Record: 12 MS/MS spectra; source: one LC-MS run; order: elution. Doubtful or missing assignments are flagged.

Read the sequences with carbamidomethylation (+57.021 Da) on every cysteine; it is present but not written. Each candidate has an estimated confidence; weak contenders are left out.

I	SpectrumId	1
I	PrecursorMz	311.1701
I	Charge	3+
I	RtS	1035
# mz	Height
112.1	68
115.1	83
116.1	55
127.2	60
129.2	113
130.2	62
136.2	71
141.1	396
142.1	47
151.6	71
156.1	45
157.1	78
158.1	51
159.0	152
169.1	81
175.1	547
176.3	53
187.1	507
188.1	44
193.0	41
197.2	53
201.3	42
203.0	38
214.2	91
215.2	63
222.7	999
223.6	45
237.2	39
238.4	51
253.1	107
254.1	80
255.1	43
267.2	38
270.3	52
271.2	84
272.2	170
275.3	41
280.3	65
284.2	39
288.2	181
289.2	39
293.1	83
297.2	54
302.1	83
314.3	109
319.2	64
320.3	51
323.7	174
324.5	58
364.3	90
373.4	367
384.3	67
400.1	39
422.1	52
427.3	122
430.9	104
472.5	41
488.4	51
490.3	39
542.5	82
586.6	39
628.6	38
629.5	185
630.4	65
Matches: no confident match
Precursor neutral mass: 930.488 Da

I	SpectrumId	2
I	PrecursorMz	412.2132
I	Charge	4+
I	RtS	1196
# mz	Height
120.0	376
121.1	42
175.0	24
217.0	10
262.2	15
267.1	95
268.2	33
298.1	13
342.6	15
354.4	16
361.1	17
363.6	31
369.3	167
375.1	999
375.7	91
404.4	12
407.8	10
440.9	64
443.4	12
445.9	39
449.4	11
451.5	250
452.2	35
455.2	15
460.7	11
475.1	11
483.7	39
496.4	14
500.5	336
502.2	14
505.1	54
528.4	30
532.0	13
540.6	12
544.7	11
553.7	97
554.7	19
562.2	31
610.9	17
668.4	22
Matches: no confident match
Precursor neutral mass: 1644.824 Da

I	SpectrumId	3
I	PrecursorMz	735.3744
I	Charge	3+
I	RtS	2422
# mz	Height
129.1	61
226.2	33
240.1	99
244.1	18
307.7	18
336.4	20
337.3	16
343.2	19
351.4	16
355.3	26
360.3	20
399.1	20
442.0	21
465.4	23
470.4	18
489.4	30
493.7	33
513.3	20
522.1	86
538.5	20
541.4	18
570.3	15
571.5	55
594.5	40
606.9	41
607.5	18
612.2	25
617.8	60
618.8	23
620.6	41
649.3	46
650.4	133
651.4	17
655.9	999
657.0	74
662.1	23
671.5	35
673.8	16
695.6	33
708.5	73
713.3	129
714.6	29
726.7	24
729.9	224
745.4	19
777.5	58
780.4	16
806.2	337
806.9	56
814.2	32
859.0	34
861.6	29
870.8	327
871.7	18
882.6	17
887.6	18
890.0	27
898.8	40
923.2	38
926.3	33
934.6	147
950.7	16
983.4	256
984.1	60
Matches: not identified
Precursor neutral mass: 2203.101 Da

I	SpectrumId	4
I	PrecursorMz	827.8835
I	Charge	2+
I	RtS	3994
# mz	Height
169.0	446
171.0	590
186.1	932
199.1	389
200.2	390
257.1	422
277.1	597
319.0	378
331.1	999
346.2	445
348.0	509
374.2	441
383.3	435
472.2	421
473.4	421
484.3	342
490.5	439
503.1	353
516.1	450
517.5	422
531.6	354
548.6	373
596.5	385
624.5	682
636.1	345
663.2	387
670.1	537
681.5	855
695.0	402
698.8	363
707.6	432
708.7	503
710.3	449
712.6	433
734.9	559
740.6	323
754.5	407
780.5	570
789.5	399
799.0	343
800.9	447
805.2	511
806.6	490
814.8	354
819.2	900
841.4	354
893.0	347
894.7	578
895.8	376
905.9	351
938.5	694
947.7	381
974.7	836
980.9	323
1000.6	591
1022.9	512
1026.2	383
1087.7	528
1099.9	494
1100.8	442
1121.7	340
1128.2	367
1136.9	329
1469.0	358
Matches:
#1 LYMCLGQEDAADLR: unlikely, 35%
Precursor neutral mass: 1653.752 Da
Peak identities:
819.2 precursor-H2O++
681.5 b5
974.7 y9
624.5 y11++
277.1 b2
1087.7 y10
789.5 y7

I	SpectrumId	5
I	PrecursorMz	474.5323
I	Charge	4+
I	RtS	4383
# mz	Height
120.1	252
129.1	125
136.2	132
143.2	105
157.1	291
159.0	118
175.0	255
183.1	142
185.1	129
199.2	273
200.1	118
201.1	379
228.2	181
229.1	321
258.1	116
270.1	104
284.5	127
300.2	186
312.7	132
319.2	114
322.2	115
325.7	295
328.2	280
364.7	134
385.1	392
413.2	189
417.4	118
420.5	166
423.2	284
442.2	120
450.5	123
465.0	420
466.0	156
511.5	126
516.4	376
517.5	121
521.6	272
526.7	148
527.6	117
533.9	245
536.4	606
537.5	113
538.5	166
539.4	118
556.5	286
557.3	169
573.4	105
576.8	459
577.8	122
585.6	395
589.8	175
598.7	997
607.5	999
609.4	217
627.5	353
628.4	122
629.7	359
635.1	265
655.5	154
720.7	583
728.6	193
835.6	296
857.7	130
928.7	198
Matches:
#1 EVGLGAQILRDLGVVSIR: possible, 50%
Precursor neutral mass: 1894.100 Da
Peak identities:
720.7 y13++
576.8 b11++
201.1 a2
229.1 b2
157.1 y1-H2O
175.0 y1
655.5 b7
258.1 a3
573.4 y5

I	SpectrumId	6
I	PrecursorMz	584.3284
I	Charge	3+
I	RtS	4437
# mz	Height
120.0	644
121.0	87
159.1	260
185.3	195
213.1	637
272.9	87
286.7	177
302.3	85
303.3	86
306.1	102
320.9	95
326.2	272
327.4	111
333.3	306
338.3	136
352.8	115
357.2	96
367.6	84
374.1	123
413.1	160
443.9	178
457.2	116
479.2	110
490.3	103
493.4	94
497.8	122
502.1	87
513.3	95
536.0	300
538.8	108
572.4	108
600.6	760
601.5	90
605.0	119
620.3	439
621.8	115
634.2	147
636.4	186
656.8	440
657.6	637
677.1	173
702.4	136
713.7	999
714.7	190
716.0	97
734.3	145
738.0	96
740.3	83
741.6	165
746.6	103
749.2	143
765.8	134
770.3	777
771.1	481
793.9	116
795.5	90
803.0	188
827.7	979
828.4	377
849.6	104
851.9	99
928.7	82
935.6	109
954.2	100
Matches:
#1 PDLLLELRSEEIPAR: probable, 85%
PTMs: none; From protein: Glycine--tRNA ligase beta subunit (glyS, B7KUK7); Location: 2-16; Precursor neutral mass: 1749.963 Da; Order not fixed by the main ion series: R8-R15
Peak identities:
713.7 y12++
827.7 y14++
770.3 y13++
600.6 y10++
213.1 b2
656.8 y11++
536.0 y9++
326.2 b3
479.2 y8++

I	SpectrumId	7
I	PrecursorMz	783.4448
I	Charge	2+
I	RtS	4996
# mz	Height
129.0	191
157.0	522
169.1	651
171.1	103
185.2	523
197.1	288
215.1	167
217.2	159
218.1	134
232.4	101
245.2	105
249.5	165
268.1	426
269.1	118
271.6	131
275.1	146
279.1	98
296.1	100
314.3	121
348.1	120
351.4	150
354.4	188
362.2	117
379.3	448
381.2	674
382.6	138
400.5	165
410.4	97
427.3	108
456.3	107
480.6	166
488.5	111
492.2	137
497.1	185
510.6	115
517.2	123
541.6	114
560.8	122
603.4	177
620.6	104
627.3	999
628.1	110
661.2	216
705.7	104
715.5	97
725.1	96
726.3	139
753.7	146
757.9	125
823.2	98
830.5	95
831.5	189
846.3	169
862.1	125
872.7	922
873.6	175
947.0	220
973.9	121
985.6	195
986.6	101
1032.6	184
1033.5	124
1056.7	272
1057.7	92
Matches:
#1 ALEPVALPIEIDSAK: possible, 55%
Precursor neutral mass: 1564.875 Da
Peak identities:
627.3 y12++
872.7 y8
185.2 b2
157.0 a2
379.3 y7-H2O++
1056.7 y10
985.6 y9
873.6 y8 isotope
314.3 b3
986.6 y9 isotope
1057.7 y10 isotope

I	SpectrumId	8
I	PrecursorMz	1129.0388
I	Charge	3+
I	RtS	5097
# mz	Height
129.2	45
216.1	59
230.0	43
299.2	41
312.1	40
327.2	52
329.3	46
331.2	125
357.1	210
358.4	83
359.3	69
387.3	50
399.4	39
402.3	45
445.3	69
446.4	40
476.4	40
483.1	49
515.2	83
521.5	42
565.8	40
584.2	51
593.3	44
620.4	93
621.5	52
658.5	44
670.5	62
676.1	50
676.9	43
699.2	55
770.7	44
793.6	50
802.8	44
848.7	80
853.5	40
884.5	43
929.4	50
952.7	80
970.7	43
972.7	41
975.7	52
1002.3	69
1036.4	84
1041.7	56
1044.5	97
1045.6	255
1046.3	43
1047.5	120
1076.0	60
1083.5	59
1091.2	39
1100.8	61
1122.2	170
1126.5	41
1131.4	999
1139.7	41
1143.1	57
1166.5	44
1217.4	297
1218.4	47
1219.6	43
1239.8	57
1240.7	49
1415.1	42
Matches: none found
Precursor neutral mass: 3384.095 Da

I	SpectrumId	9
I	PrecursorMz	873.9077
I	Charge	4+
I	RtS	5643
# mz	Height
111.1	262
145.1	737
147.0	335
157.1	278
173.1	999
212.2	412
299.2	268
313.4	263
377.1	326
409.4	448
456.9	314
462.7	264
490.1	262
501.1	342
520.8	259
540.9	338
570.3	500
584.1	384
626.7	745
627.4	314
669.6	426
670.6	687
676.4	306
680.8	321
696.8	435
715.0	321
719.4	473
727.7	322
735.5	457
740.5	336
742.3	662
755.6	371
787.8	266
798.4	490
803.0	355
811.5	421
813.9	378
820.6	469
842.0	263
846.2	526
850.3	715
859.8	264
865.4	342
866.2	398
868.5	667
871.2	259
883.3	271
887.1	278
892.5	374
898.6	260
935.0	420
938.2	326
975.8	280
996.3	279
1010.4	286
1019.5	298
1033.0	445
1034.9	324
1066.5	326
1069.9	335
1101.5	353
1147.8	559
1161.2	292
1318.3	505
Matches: no peptide assigned
Precursor neutral mass: 3491.602 Da

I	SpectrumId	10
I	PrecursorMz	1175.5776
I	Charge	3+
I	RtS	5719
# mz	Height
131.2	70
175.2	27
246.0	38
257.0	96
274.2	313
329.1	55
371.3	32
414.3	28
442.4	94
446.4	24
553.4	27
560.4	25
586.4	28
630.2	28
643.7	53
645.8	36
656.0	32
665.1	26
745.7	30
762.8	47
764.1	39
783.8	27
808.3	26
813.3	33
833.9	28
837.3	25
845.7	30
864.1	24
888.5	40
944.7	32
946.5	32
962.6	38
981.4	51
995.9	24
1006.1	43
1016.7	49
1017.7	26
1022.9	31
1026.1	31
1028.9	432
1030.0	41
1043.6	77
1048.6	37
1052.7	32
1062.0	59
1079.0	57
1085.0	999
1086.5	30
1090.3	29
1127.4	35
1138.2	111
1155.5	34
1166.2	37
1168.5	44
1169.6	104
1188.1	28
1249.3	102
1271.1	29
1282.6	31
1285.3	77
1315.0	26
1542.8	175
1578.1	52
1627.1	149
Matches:
#1 ICPAPCEEACTLNLENQPVAIKTIEQAIADR: probable, 90%
PTMs: only the fixed ones; Precursor neutral mass: 3523.711 Da; Order not fixed by the main ion series: P5-A9, T11-K22, T23-D30
Peak identities:
1085.0 y29+++
1028.9 y27+++
274.2 b2
1542.8 y27++
1138.2 y30+++
1169.6 y21++
1249.3 y22++
442.4 b4
1578.1 y28++
1016.7 y9
371.3 b3
1090.3 b19-H2O++
175.2 y1
1017.7 y9 isotope

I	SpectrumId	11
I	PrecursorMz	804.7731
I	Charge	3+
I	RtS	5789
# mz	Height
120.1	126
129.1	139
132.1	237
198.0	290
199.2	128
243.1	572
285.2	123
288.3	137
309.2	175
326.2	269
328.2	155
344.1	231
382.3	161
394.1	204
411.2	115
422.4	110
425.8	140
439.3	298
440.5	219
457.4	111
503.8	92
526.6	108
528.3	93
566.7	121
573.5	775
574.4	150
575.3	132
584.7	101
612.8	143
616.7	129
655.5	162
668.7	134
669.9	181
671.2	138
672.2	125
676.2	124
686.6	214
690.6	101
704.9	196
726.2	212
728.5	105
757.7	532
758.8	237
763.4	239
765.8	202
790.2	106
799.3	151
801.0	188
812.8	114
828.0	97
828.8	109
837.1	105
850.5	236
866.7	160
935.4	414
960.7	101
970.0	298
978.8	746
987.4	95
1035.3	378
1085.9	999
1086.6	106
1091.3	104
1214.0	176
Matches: not identified
Precursor neutral mass: 2411.297 Da

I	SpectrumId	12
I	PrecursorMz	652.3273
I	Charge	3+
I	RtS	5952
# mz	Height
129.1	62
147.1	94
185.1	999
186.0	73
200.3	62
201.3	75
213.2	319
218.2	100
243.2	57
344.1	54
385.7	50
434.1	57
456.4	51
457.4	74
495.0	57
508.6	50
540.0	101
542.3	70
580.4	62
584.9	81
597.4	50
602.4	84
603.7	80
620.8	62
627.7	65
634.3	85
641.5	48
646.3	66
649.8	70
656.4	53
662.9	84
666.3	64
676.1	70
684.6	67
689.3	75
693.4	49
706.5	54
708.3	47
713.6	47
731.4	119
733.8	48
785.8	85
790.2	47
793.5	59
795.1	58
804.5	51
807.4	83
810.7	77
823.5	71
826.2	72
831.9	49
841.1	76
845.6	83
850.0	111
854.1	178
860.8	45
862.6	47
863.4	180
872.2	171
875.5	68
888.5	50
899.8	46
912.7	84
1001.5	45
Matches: no peptide assigned
Precursor neutral mass: 1953.960 Da

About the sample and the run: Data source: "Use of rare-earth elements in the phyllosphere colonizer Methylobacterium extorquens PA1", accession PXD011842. Material from Methylorubrum extorquens PA1 was analysed. Sample details: strain: PA1; material: bacterial cells. The protease used was trypsin. Instrument = Orbitrap Fusion; fragmentation = HCD. Fragments were measured at unit resolution, so match them within 0.5 m/z.